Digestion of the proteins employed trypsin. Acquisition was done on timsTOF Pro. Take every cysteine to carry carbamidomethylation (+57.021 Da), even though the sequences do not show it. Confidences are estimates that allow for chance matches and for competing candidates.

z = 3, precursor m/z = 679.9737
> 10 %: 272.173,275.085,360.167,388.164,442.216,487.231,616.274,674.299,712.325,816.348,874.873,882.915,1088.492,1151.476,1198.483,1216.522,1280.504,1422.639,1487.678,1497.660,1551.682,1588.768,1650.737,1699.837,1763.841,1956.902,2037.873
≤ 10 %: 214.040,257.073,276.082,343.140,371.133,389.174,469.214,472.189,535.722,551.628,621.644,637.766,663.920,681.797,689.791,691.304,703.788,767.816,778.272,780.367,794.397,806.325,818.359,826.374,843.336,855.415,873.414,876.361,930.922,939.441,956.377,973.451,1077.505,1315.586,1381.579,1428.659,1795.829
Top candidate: CNIVEPM(+15.99)TGQGYERDPR (confidence 99%)
Modified residues: oxidation on M7
Formula: C83H132N26O30S2
Calculated mass: 2036.9044 Da
Backbone bonds with an ion: 7 of 16
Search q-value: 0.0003
Measured neutral mass: 2036.899 Da
Stretches of unproven order: P6-T8, G9-D15, P16-R17
Identified fragments: b2-H2O 257.073, y2 272.173, a3 360.167, b3-NH3 371.133, b3 388.164, b4 487.231, b5 616.274, prec-NH3 3+ 674.299, b7-NH3 843.336, y15-H2O 2+ 873.414, b15-H2O 2+ 874.873, y16-NH3 2+ 930.922, y16 2+ 939.441, y9 1077.505, y12 1422.639, y13-CH4SO 1487.678, y13 1551.682, y14 1650.737, y15-CH4SO 1699.837, y15 1763.841